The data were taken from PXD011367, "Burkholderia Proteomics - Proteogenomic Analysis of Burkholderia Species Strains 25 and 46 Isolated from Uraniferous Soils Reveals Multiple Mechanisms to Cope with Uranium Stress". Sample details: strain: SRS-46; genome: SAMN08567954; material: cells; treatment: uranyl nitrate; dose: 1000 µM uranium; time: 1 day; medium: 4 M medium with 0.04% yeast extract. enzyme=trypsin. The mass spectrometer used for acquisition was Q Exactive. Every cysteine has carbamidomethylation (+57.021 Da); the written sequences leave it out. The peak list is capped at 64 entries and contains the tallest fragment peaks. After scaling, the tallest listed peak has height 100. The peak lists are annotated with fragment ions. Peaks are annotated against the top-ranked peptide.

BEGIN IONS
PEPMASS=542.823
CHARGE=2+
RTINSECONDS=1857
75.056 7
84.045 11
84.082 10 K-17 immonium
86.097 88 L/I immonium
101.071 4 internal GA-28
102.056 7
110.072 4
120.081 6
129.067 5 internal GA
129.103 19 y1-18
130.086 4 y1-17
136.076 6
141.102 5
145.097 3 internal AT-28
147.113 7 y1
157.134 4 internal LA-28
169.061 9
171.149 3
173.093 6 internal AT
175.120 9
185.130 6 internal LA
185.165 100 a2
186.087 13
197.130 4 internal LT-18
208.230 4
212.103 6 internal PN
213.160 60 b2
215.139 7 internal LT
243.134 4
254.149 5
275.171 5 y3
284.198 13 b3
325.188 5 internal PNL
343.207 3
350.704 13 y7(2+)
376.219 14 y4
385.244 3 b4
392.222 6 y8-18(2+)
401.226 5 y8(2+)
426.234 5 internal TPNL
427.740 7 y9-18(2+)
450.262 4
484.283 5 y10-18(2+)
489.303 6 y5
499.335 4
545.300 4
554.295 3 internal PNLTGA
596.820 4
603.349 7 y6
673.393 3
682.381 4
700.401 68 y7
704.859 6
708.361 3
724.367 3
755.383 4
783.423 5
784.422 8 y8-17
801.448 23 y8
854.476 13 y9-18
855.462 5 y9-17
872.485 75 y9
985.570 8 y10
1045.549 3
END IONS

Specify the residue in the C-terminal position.
Lysine, K.

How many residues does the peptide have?
It has 11 residues.

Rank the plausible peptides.
- VLATPNLTGAK	99%

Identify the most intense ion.
m/z: 185.165 | Ion: a2 | Description: the first 2 residues (VL), charge 1+, minus CO

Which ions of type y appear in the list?
y1, y3, y4, y5, y6, y7, y8, y9 and y10.